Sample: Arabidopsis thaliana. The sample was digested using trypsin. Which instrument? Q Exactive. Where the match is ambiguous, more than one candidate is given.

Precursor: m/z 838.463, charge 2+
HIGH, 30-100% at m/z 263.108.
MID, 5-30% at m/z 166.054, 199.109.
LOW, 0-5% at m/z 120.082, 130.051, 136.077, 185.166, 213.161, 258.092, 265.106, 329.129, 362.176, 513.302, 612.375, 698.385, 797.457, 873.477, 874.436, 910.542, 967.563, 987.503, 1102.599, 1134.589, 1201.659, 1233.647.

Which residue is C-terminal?
It is methionine (M).

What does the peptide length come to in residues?
17 residues in total.

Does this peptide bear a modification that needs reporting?
Yes, oxidation on M17.

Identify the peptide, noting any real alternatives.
{"VLVTGAAGQIGYALVPM[Oxidation]": "98%"}

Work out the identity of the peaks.
* 166.054 = y1
* 263.108 = y2
* 362.176 = y3
* 213.161 = b2
* 612.375 = b7
* 797.457 = b9
* 910.542 = b10
* 967.563 = b11
* 1201.659 = b13
* 199.109 = y2-CH4SO
* 185.166 = a2
* 136.077 = imm. Y

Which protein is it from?
Malate dehydrogenase 1, cytoplasmic (MDH1, P93819), residues 8 to 24 (shared; other genes: 6).

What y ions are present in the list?
y1, y2 and y3.

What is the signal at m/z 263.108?
The signal at m/z 263.108 corresponds to y2, namely the last 2 residues (PM), charge 1+.